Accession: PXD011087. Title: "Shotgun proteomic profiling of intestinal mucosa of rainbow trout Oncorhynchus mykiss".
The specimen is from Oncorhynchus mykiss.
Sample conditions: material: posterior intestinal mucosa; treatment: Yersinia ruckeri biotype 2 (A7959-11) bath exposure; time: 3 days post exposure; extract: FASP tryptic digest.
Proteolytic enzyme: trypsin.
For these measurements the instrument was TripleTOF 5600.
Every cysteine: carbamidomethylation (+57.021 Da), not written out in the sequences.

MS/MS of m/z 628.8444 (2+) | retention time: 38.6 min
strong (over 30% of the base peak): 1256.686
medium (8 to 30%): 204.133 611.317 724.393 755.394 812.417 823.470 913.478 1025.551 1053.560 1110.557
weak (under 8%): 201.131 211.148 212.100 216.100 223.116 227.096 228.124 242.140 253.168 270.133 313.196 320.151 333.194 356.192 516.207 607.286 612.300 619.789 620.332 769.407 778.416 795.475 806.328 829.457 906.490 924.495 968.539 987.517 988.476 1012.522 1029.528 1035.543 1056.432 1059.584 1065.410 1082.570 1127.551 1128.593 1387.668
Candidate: IRPEDIVTEGK [0.99]
Chemical formula: C54H93N15O19 | Error: -2.4 ppm | Share of listed intensity explained: 56% | Backbone bonds with an ion: 6 of 10 | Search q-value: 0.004 | Observed mass: 1255.674 Da
Ion assignments: 204.13 y(2); 253.17 b(2)-NH3; 611.32 b(5); 620.33 parent-NH3²⁺; 724.39 b(6); 795.48 a(7); 823.47 b(7); 906.49 b(8)-H2O; 987.52 y(9); 1035.54 b(9)-H2O; 1053.56 b(9); 1110.56 b(10); 1256.69 parent